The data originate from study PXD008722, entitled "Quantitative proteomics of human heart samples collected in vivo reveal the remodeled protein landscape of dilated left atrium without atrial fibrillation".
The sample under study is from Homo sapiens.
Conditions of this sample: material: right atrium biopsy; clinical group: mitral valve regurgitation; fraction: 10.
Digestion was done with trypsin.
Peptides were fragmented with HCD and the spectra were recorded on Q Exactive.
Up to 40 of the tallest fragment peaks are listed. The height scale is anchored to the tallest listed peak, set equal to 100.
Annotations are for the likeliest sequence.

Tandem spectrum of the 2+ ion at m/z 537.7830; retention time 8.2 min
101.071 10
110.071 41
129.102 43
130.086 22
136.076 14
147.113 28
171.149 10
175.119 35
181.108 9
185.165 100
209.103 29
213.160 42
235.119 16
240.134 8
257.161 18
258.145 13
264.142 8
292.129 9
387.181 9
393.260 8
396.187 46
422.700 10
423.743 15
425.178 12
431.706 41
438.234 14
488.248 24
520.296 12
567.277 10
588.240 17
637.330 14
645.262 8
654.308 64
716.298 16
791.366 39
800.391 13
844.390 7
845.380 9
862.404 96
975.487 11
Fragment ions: 147.113 [y1]; 438.234 [y3]; 567.277 [y4]; 654.308 [y5]; 791.366 [y6]; 396.187 [y6++]; 862.404 [y7]; 431.706 [y7++]; 975.487 [y8]; 488.248 [y8++]; 213.160 [b2]; 637.330 [b6]; 800.391 [b7]; 129.102 [y1-H2O]; 130.086 [y1-NH3]; 257.161 [y2-H2O]; 258.145 [y2-NH3]; 387.181 [y6-H2O++]; 844.390 [y7-H2O]; 845.380 [y7-NH3]; 422.700 [y7-H2O++]; 185.165 [a2]; 181.108 [internal-AH-CO]; 209.103 [internal-AH]; 292.129 [internal-YQ]; 425.178 [internal-AHSE]; 101.071 [imm. Q]; 110.071 [imm. H]; 136.076 [imm. Y]
Rank 1: VIAHSEYQK (confidence 0.99)
Explained intensity: 84%
Cleavages seen: 8 of 8
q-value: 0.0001
Protein match: 5-formyltetrahydrofolate cyclo-ligase (MTHFS, P49914)
Taxon: Homo sapiens
Measured neutral mass: 1073.551 Da
Order not fixed by the main ion series: none